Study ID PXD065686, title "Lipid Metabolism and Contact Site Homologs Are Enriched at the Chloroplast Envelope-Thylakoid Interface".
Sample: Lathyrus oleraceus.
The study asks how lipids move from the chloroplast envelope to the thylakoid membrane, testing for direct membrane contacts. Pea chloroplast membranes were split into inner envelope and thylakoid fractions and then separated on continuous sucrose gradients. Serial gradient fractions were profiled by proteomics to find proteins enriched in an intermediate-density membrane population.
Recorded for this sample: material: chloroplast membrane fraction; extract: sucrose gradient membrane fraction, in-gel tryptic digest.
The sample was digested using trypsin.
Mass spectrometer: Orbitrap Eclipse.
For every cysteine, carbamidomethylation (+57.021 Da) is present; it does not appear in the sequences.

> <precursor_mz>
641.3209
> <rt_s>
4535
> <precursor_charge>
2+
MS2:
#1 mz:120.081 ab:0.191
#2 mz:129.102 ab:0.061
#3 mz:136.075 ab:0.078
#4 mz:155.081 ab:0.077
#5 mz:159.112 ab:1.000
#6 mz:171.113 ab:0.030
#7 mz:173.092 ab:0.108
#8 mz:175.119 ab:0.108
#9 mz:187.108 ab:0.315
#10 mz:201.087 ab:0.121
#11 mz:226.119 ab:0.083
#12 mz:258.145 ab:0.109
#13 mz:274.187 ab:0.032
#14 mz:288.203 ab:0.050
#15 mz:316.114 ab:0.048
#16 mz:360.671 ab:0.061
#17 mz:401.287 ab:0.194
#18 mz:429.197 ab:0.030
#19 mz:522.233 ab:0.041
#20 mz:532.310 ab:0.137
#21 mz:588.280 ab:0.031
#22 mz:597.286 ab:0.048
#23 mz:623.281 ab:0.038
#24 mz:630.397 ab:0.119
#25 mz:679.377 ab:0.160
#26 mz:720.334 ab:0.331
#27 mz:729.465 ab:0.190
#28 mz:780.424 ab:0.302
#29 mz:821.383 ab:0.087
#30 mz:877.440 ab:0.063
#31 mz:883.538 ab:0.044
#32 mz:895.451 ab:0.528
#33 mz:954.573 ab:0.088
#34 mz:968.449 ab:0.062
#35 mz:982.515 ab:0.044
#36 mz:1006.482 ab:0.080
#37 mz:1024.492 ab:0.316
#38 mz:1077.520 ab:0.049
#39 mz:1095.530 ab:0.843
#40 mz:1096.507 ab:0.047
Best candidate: SVAEDTYN[Deamidated]ILR
Confidence in the match: firm, 98%
Calculated monoisotopic mass: 1280.6248 Da | Mass error: +1.9 ppm | Cleavages seen: 8 of 10 | Source protein: Outer envelope pore protein 16 (KIW84_057846, A0A9D4X498) | Protein's organism: Pisum sativum | Measured neutral mass: 1280.627 Da
Explained peaks: imm. Y 136.075, a2 159.112, internal VA 171.113, internal AE-CO 173.092, y1 175.119, b2 187.108, internal AE 201.087, b3 258.145, y2 288.203, internal AED 316.114, y3 401.287, y5 679.377, y6 780.424, y7-H2O 877.440, y7 895.451, y8-H2O 1006.482, y8 1024.492, y9-H2O 1077.520, y9 1095.530